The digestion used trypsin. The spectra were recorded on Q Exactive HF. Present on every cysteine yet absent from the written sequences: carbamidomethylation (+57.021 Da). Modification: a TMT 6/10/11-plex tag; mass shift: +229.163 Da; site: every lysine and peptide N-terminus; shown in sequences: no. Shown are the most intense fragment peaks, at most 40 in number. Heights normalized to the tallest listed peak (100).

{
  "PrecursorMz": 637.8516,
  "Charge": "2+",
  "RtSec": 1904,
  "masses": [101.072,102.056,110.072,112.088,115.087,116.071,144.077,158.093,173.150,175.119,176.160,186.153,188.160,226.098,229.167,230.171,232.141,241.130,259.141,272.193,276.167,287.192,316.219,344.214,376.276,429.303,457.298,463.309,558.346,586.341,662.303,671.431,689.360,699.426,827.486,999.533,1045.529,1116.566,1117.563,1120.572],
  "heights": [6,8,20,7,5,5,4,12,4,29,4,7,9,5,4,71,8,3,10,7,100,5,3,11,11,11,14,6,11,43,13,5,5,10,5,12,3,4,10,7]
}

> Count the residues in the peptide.
10 residues long.

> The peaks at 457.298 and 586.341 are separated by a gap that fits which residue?
The distance between the peaks is 129.043, which fits the residue mass of glutamate (E), 129.043.

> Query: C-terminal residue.
R, that is, arginine.

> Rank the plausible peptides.
GGLELQGDTR (prob. 99%)

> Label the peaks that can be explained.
{"y1+ +R": 175.119, "y2+ +T": 276.167, "y6+": 689.360, "b1+ +G": 287.192, "b2+ +G": 344.214, "b3+ +L": 457.298, "b4+ +E": 586.341, "b5+ +L": 699.426, "b6+ +Q": 827.486, "b8+ +GD": 999.533, "y1-NH3+": 158.093, "y2-NH3+": 259.141, "a2+": 316.219, "a3+": 429.303, "a4+": 558.346, "a5+": 671.431, "imm. Q": 101.072, "imm. E": 102.056, "imm. R-NH3": 112.088, "whole tag": 230.171}

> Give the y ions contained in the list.
y1, y2 and y6.

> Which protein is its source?
Obscurin (Obscn, A2AAJ9), residues 4870 to 4879.